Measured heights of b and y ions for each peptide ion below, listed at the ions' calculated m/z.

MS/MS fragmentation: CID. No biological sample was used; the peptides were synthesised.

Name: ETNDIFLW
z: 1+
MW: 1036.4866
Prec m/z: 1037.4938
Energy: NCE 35
Mass Abund annotation
460.167 3 b4
465.250 2 y3
573.251 22 b5
720.320 41 b6
807.404 2 y6
833.404 100 b7
908.451 2 y7

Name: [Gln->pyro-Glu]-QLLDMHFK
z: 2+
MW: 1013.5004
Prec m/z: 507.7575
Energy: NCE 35
Mass Abund annotation
147.113 2 y1
225.123 3 b2
281.644 2 y4^2
294.181 42 y2
338.207 18 b3
339.157 12 y5^2
395.699 65 y6^2
431.240 46 y3
452.241 3 y7^2
453.234 55 b4
562.281 87 y4
584.275 4 b5
677.308 100 y5
721.334 42 b6
790.392 12 y6
868.402 21 b7

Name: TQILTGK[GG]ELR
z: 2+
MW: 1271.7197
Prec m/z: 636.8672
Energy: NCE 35
Mass Abund annotation
230.114 50 b2
288.203 13 y2
343.198 45 b3
409.230 4 y6^2
417.246 14 y3
428.748 5 b7^2
456.282 14 b4
465.772 2 y7^2
522.314 22 y8^2
549.811 2 b9^2
557.329 12 b5
586.343 3 y9^2
614.351 6 b6
659.383 12 y4
716.405 73 y5
817.453 100 y6
856.489 7 b7
930.537 95 y7
985.531 9 b8
1043.621 73 y8
1098.615 12 b9

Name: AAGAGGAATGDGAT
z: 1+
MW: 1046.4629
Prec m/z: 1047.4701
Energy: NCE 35
Mass Abund annotation
328.162 3 b5
385.183 6 b6
456.220 17 b7
521.220 15 y6
527.257 19 b8
592.257 52 y7
628.305 25 b9
663.294 9 y8
685.326 6 b10
720.316 12 y9
777.337 38 y10
800.353 100 b11
848.374 35 y11
857.375 4 b12
905.396 83 y12
928.412 9 b13
976.433 10 y13

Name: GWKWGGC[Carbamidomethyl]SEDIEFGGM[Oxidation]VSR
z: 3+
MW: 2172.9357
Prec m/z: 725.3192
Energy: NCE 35
Mass Abund annotation
244.108 5 b2
254.631 1 y4^2
262.151 8 y2
279.645 1 b4^2
283.142 2 y5^2
311.652 3 y6^2
361.219 11 y3
372.203 4 b3
385.187 18 y7^2
416.682 3 b7^2
449.708 3 y8^2
460.198 2 b8^2
506.250 9 y9^2
508.255 6 y4
524.719 3 b9^2
558.282 13 b4
563.763 2 y10^2
565.276 36 y5
582.232 14 b10^2
615.304 5 b5
622.298 100 y6
628.285 8 y11^2
638.774 14 b11^2
672.325 16 b6
703.296 70 b12^2
751.816 3 y13^2
769.366 92 y7
776.830 45 b13^2
780.327 4 y14^2
805.341 23 b14^2
808.838 5 y15^2
832.356 6 b7
833.851 5 b15^2
898.409 54 y8
901.877 18 y16^2
907.369 10 b16^2
919.388 6 b8
956.903 12 b17^2
965.925 10 y17^2
1000.419 23 b18^2
1011.493 6 y9
1048.431 5 b9
1058.964 2 y18^2
1126.520 6 y10
1163.458 12 b10
1276.542 8 b11
1405.584 8 b12

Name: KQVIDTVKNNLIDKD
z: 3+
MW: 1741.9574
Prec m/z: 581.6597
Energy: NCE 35
Mass Abund annotation
245.629 4 y4^2
257.161 3 b2
262.140 12 y2
343.198 1 b6^2
356.229 6 b3
359.193 3 y6^2
377.167 14 y3
392.732 1 b7^2
416.214 3 y7^2
456.779 4 b8^2
469.313 8 b4
480.261 15 y8^2
490.251 15 y4
513.801 6 b9^2
529.796 12 y9^2
570.822 44 b10^2
584.340 3 b5
603.335 6 y5
627.364 8 b11^2
637.833 8 y11^2
683.906 14 b12^2
685.388 14 b6
694.375 19 y12^2
717.378 18 y6
741.420 49 b13^2
743.909 36 y13^2
784.456 19 b7
805.467 8 b14^2
807.938 100 y14^2
831.421 17 y7
912.551 4 b8
959.516 8 y8
1026.594 1 b9

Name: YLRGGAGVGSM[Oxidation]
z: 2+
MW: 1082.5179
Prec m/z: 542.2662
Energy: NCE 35
Mass Abund annotation
166.053 11 y1
253.085 11 y2
274.153 2 b5^2
277.155 5 b2
310.107 34 y3
387.716 2 b8^2
404.193 3 y9^2
409.175 6 y4
416.227 1 b9^2
433.256 13 b3
459.743 6 b10^2
460.735 4 y10^2
466.197 11 y5
490.277 4 b4
547.299 3 b5
594.255 2 y7
618.336 14 b6
651.277 12 y8
675.357 13 b7
774.426 100 b8
807.378 23 y9
831.447 27 b9
918.479 32 b10
920.462 2 y10

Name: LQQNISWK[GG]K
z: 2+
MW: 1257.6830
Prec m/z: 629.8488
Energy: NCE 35
Mass Abund annotation
242.150 29 b2
370.208 8 b3
388.227 1 y5^2
389.251 25 y2
484.251 10 b4
509.277 18 y7^2
556.796 6 b8^2
573.307 70 y8^2
575.330 27 y3
597.336 50 b5
662.362 100 y4
684.367 8 b6
775.446 20 y5
870.447 7 b7
889.489 39 y6
1017.548 76 y7
1112.585 16 b8
1145.606 2 y8

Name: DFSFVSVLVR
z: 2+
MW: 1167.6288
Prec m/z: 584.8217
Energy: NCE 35
Mass Abund annotation
175.119 10 y1
263.103 29 b2
274.187 40 y2
350.135 16 b3
387.271 39 y3
410.258 1 y7^2
453.774 9 y8^2
486.340 26 y4
497.203 16 b4
527.308 6 y9^2
573.372 100 y5
596.271 37 b5
672.440 81 y6
683.304 16 b6
782.372 12 b7
819.509 36 y7
895.456 42 b8
906.541 82 y8
994.524 26 b9